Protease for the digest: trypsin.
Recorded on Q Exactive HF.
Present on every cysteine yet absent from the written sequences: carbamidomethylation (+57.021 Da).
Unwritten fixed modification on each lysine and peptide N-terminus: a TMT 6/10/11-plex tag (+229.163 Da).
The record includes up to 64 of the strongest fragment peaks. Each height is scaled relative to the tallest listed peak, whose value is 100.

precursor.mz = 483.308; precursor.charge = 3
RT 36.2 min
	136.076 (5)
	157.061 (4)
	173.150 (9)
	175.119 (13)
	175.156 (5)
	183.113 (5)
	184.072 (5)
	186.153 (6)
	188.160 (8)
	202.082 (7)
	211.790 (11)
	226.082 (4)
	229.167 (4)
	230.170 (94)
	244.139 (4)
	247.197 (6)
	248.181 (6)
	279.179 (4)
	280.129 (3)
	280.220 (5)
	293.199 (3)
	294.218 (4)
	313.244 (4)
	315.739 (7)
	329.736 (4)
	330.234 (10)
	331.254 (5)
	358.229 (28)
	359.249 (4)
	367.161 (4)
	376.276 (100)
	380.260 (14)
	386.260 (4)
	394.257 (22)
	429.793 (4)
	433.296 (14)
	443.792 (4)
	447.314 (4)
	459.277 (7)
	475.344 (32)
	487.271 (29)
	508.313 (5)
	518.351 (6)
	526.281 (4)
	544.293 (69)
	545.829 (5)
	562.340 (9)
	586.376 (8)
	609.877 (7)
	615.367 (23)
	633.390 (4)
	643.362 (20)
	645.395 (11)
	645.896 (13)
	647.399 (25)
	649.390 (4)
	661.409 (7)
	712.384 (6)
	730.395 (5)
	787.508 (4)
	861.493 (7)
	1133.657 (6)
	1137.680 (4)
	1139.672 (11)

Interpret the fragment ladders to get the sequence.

The 3+ precursor ion, m/z 483.308, has neutral mass 1446.902 Da.

y ions: C-terminus first, starting mass water plus a proton (19.018):
y1 376.276: +357.258 = K(+229.16)
y2 433.296: +57.020 = G
y3 562.340: +129.044 = E
y4 661.409: +99.069 = V
y6 861.493: +200.084 = a gap consistent with A + E
Final y -> MH+: 586.42 = K(+229.16) with the terminal +229.16

These steps get as far as K[200.084]VEGK, leaving the gaps open.

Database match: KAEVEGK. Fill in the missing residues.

AE accounts for the 200.084 gap (calc. 200.080).
Whole peptide: calculated 1446.901 Da, measured 1446.902.

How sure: 99%
What each peak is: 230.17 [intact tag]; 294.22 [b1^2]; 329.74 [b2^2]; 359.25 [y1-NH3]; 376.28 [y1]; 394.26 [b3^2]; 433.30 [y2]; 443.79 [b4^2]; 508.31 [b5^2]; 562.34 [y3]; 661.41 [y4]; 787.51 [b3]; 861.49 [y6]